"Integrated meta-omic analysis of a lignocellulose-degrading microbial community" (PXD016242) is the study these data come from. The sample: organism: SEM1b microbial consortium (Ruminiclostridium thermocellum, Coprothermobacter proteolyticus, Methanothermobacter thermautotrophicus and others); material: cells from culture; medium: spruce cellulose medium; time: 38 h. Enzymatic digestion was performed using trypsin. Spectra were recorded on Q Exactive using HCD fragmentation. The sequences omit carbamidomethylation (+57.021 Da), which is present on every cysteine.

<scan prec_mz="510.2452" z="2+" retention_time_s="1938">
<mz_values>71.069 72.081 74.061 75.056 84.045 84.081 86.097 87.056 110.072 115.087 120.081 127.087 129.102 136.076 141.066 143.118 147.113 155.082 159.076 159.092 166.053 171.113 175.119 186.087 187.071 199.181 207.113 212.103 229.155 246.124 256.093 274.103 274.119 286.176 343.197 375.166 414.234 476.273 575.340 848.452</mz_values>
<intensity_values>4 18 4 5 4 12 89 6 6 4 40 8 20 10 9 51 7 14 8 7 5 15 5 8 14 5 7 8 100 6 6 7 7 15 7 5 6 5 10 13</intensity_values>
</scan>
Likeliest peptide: ADSFNAAGGPL, 0.99
Theoretical neutral mass: 1018.4720 Da
Precursor error: +3.8 ppm
Share of listed intensity explained: 58%
Backbone bonds with an ion: 6 of 10
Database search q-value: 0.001
Organism: Acetivibrio thermocellus
Observed mass: 1018.476 Da
Fragment matches: 229.16 = y2; 286.18 = y3; 343.20 = y4; 414.23 = y5; 187.07 = b2; 274.10 = b3; 256.09 = b3-H2O; 159.08 = a2; 127.09 = int. GP-CO; 155.08 = int. GP; 186.09 = int. NA; 212.10 = int. GGP; 86.10 = imm L/I; 87.06 = imm N; 120.08 = imm F